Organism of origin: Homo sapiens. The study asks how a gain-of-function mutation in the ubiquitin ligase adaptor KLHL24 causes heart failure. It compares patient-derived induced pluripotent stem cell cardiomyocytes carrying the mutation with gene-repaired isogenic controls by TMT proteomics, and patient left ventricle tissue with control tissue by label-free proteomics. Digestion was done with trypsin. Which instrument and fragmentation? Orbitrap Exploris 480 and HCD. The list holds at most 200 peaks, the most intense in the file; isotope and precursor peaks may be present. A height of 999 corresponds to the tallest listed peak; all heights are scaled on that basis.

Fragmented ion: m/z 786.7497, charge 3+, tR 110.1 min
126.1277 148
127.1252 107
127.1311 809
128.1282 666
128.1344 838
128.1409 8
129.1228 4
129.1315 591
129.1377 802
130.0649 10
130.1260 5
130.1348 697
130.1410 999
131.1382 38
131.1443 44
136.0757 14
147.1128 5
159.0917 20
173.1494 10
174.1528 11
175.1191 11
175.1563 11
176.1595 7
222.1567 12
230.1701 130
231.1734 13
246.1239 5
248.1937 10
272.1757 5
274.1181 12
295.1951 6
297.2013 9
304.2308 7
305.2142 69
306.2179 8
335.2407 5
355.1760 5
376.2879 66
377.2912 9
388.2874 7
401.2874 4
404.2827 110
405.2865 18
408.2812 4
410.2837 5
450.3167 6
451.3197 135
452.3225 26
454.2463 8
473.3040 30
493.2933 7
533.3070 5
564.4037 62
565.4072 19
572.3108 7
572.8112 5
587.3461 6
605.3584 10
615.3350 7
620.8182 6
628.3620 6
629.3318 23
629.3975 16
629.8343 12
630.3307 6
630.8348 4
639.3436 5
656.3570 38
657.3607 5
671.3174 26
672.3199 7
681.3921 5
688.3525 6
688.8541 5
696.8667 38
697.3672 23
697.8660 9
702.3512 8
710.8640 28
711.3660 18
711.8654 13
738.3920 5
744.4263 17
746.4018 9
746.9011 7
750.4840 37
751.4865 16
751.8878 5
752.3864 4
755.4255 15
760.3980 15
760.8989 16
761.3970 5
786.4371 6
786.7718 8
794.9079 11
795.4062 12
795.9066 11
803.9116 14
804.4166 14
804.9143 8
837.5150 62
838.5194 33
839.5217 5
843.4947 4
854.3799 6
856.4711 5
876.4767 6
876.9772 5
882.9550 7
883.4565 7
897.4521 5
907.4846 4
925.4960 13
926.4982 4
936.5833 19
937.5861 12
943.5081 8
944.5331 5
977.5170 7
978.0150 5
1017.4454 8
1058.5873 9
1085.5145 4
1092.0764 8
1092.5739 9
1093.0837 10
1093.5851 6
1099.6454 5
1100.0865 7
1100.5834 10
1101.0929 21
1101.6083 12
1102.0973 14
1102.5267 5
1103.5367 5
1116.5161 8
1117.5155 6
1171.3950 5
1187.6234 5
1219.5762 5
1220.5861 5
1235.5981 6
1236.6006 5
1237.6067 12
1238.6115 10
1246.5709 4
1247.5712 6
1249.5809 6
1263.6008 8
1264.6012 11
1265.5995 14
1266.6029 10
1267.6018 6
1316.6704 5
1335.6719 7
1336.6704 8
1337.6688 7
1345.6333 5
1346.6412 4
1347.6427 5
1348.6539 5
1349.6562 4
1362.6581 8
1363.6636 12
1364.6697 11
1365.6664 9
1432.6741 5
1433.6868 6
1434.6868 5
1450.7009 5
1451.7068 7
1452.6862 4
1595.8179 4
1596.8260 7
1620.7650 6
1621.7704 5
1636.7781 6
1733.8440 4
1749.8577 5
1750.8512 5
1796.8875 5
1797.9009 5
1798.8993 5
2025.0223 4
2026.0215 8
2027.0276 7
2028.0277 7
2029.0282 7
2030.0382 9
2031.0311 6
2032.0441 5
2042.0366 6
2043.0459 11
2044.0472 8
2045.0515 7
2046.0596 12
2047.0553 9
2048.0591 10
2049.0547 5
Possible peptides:
* (tmtpro)-TSYVTSVEENTVDVEILR | fairly confident, 90%
Modified residues: a TMTpro tag on the N-terminus; Chemical formula: C96[13C]7H169N23[15N]2O37; Calculated monoisotopic mass: 2357.2287 Da; Explained intensity: 75%; Protein match: Desmocollin-2 (DSC2, Q02487); Residues whose order the peaks leave open: T1-S2, V14-E15
Fragment matches:
  126.13 tag reporter
  127.13 tag reporter
  127.13 tag reporter
  128.13 tag reporter
  128.13 tag reporter
  128.14 tag reporter
  129.13 tag reporter
  129.14 tag reporter
  130.13 tag reporter
  130.14 tag reporter
  131.14 tag reporter
  131.14 tag reporter
  136.08 imm. Y
  175.12 y1+
  305.21 whole tag
  306.22 whole tag iso1
  401.29 y3+
  493.29 b2+
  628.36 a3+
  629.40 y5+
  656.36 b3+
  657.36 b3+ iso1
  744.43 y6+
  751.89 y13++
  752.39 y13++ iso1
  755.43 b4+
  843.49 y7+
  856.47 b5+
  925.50 b6-H2O+
  926.50 b6-H2O+ iso1
  943.51 b6+
  944.53 y8+
  1058.59 y9+
  1187.62 y10+
  1316.67 y11+
  1596.83 b12-H2O+